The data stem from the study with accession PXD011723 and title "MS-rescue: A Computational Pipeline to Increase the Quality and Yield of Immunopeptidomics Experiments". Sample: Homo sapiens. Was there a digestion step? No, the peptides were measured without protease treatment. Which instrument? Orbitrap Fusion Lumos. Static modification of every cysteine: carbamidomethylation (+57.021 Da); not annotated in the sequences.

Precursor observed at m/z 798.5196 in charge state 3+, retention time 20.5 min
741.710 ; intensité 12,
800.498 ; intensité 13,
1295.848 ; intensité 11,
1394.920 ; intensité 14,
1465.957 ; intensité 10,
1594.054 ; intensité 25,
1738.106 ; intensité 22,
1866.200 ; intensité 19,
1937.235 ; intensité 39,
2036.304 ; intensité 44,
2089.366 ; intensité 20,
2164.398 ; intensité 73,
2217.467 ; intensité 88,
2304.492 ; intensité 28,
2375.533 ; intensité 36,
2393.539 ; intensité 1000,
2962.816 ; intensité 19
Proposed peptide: TKKVAKSPKKAKVAKPKKAAKSA [firm, 99%]
Mods: none | Calculated mass: 2392.5370 Da | Intensity explained: 95% | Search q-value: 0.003 | Source protein: Histone H1.2 (H1-2, P16403) | Protein positions: 167-189 | Species: Homo sapiens | Neutral mass: 2392.537 Da | Residues the ladder does not order: T1-K2, S7-K12, P16-A20
Interpreted peaks: [(800.498, "y8"), (1295.848, "b12"), (1394.920, "b13"), (1465.957, "b14"), (1594.054, "b15"), (1738.106, "y17"), (1866.200, "y18"), (1937.235, "y19"), (2036.304, "y20"), (2089.366, "b20"), (2164.398, "y21"), (2217.467, "b21"), (2304.492, "b22"), (2393.539, "prec")]